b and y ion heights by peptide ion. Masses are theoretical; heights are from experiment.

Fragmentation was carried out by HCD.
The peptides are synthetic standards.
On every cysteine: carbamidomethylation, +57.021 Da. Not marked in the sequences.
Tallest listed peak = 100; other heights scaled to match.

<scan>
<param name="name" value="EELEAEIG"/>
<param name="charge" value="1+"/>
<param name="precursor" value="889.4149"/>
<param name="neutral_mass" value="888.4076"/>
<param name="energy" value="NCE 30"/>
<mz>259.092 372.177 501.219 572.256 701.299</mz>
<intensity>100 67 35 66 38</intensity>
<ann>"b2" "b3" "b4" "b5" "b6"</ann>
</scan>

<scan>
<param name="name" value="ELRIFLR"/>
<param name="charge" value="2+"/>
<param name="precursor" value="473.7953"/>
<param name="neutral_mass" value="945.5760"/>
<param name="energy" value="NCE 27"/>
<mz>175.119 243.134 288.203 352.732 399.235 409.274 435.271 512.319 548.355 659.388 772.472</mz>
<intensity>21 1 4 2 4 100 17 2 12 7 18</intensity>
<ann>"y1" "b2" "y2" "y5++" "b3" "y6++" "y3" "b4" "y4" "b5" "b6"</ann>
</scan>

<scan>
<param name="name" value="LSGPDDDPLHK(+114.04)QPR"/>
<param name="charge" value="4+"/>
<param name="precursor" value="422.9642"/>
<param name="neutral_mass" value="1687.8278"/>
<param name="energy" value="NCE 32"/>
<mz>175.119 201.123 258.145 272.172 330.526 355.198 390.217 400.230 446.759 470.225 477.904 495.286 496.911 552.799 585.251 610.313 642.368 667.826 716.352 744.863 779.427 892.511 989.564 1219.618</mz>
<intensity>5 9 3 26 8 4 57 20 11 8 44 100 3 16 5 24 48 62 15 4 39 9 8 1</intensity>
<ann>"y1" "b2" "b3" "y2" "y7+++" "b4" "y5++" "y3" "y6++" "b5" "y11+++" "y7++" "y12+++" "y8++" "b6" "y9++" "y4" "y10++" "y11++" "y12++" "y5" "y6" "y7" "y9"</ann>
</scan>

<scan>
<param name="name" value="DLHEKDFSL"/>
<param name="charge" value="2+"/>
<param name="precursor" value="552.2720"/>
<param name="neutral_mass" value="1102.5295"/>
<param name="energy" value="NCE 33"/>
<mz>110.071 132.102 219.134 229.118 366.177 369.674 438.217 443.209 486.725 494.759 495.220 609.324 623.315 738.367 875.426 885.410 972.442</mz>
<intensity>56 37 53 7 50 7 100 11 11 12 29 19 11 59 27 19 10</intensity>
<ann>"imm(H)" "y1" "y2" "b2" "b3" "b6++" "y7++" "b7++" "b8++" "y8++" "b4" "y5" "b5" "y6" "y7" "b7" "b8"</ann>
</scan>

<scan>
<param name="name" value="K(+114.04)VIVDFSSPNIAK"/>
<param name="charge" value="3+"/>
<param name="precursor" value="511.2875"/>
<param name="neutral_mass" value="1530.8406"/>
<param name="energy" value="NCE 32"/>
<mz>147.113 218.150 271.668 315.184 331.234 342.214 445.277 452.250 455.298 542.330 554.366 629.362 669.393 716.394 816.461 863.462 978.489</mz>
<intensity>12 13 27 6 9 32 11 3 53 100 18 59 68 63 24 12 13</intensity>
<ann>"y1" "y2" "y5++" "y6++" "y3" "b2" "y4" "b7++" "b3" "y5" "b4" "y6" "b5" "y7" "b6" "y8" "y9"</ann>
</scan>

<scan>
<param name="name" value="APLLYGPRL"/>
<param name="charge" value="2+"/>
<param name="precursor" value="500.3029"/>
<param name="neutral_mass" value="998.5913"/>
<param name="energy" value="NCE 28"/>
<mz>132.102 169.097 282.181 385.256 395.265 442.277 464.784 558.329 605.341 718.425 831.509 928.561</mz>
<intensity>2 30 32 7 16 39 57 5 100 72 53 6</intensity>
<ann>"y1" "b2" "b3" "y3" "b4" "y4" "y8++" "b5" "y5" "y6" "y7" "y8"</ann>
</scan>

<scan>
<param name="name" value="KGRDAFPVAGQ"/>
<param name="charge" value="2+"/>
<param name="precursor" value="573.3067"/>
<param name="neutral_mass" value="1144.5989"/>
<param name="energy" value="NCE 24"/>
<mz>147.076 204.098 275.135 436.243 471.256 471.761 500.272 675.357 871.478 942.516 999.537</mz>
<intensity>60 40 40 40 60 100 60 60 60 40 40</intensity>
<ann>"y1" "y2" "y3" "b8++" "y5" "b9++" "b10++" "b6" "b8" "b9" "b10"</ann>
</scan>

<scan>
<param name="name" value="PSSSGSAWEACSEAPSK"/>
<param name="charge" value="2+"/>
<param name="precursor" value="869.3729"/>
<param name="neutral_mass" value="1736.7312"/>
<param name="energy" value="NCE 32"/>
<mz>147.113 185.092 234.145 272.124 331.198 359.156 402.235 416.178 503.210 531.277 574.247 618.309 760.326 777.330 778.340 849.377 889.369 960.406 978.420 1120.436 1164.499 1235.536 1322.568 1336.511 1379.590 1407.548 1466.622 1553.654 1640.686</mz>
<intensity>15 29 17 10 100 8 39 3 8 6 15 16 6 3 23 39 9 9 41 3 42 22 8 2 17 7 11 11 10</intensity>
<ann>"y1" "b2" "y2" "b3" "y3" "b4" "y4" "b5" "b6" "y5" "b7" "y6" "b8" "y15++" "y7" "y8" "b9" "b10" "y9" "b11" "y10" "y11" "y12" "b13" "y13" "b14" "y14" "y15" "y16"</ann>
</scan>

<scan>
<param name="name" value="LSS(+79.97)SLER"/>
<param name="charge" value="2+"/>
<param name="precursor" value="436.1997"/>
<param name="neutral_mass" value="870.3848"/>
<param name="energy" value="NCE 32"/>
<mz>175.119 201.123 252.642 304.162 417.246 504.278 758.308</mz>
<intensity>100 5 3 40 51 93 23</intensity>
<ann>"y1" "b2" "y4++" "y2" "y3" "y4" "y6"</ann>
</scan>